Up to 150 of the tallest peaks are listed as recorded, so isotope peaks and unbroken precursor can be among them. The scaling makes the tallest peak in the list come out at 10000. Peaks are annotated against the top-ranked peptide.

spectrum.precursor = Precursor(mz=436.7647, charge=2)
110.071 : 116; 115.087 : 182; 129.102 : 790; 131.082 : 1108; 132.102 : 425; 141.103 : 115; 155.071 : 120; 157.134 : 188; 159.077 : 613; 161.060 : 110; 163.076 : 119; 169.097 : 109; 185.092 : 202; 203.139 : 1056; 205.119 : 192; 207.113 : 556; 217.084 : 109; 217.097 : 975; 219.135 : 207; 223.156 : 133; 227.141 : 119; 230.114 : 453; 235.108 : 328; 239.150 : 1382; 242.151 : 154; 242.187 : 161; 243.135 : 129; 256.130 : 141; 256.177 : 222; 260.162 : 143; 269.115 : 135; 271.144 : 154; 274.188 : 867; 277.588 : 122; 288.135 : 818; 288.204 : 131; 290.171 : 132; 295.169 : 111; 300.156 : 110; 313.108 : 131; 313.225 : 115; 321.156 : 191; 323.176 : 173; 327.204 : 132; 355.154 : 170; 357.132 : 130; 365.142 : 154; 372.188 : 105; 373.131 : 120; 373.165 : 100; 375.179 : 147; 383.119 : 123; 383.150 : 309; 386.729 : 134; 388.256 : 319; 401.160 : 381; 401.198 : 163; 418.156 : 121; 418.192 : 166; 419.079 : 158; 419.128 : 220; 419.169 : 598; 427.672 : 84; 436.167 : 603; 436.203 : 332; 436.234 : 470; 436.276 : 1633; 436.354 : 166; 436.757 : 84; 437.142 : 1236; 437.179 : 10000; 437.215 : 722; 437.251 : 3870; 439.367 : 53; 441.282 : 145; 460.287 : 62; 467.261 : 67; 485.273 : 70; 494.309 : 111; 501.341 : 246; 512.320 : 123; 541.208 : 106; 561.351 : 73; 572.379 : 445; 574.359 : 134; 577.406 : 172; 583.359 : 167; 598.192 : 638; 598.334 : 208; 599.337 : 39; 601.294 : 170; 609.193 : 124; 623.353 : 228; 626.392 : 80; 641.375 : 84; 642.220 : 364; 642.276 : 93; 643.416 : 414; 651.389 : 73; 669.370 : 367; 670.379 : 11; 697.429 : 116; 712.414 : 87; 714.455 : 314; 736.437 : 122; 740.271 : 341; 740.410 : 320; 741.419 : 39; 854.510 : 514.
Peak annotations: {"132.102": "y1", "260.162": "y2", "388.256": "y3", "501.341": "y4", "572.379": "y5", "643.416": "y6", "714.455": "y7", "159.077": "b2", "230.114": "b3", "372.188": "b5", "485.273": "b6", "242.151": "y2-H2O", "243.135": "y2-NH3", "626.392": "y6-NH3", "697.429": "y7-NH3", "467.261": "b6-H2O", "131.082": "a2", "313.225": "int ALK", "327.204": "int AAAL", "441.282": "int ALKQ"}
Best candidate: SAAAALKQL
P(correct): 99%
Close rivals: -
PTMs: none | Formula: C38H69N11O12 | Monoisotopic mass: 871.5127 Da | Precursor mass error: +2.4 ppm | Explained intensity: 13% | Bonds covered: 7 of 8 | Order taken from the database: S1-A2

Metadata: Species of origin: Homo sapiens. The sample: material: primary tumor tissue (large intestine); clinical group: colorectal adenocarcinoma; extract: HLA class I peptides (W6/32 immunoprecipitation). No enzymatic digestion preceded the measurement of these peptides. Instrument of acquisition: Orbitrap Ascend.